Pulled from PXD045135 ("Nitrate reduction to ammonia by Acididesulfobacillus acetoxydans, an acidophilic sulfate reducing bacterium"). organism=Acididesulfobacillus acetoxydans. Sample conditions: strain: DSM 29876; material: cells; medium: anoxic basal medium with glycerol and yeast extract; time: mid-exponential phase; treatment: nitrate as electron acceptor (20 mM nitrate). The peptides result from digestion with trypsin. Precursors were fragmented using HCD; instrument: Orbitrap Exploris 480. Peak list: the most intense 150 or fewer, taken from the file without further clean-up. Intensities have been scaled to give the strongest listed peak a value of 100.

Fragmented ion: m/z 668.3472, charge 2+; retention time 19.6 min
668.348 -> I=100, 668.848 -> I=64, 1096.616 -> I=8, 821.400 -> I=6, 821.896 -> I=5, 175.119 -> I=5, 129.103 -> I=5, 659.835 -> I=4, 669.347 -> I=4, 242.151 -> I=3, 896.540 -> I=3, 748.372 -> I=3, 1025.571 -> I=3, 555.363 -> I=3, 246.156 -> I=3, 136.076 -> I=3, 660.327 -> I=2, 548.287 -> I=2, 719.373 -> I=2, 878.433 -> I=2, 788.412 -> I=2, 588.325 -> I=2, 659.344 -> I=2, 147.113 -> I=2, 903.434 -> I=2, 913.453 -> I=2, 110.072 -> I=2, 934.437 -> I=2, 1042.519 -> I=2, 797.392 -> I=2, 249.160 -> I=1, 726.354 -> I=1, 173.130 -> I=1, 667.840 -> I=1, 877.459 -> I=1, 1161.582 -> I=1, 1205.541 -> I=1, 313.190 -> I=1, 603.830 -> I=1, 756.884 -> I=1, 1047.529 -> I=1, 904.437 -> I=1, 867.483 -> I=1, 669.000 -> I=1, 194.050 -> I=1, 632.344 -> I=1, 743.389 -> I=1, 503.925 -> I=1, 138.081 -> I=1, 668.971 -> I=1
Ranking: {"LYRDAEWLNR": "very high"}
PTMs: none; Elemental formula: C60H90N18O17; Calculated monoisotopic mass: 1334.6731 Da; Matched intensity: 74%; Neutral mass: 1334.680 Da
Labelled peaks:
136.08 imm Y
175.12 y1
249.16 a2
548.29 b4
588.33 y4
659.34 parent-H2O^2
659.84 parent-NH3^2
668.35 parent^2
668.85 parent^2 isotope
669.35 parent^2 2nd isotope
748.37 b6
788.41 y6
903.43 y7
904.44 y7 isotope
934.44 b7
1042.52 y8-NH3
1047.53 b8
1161.58 b9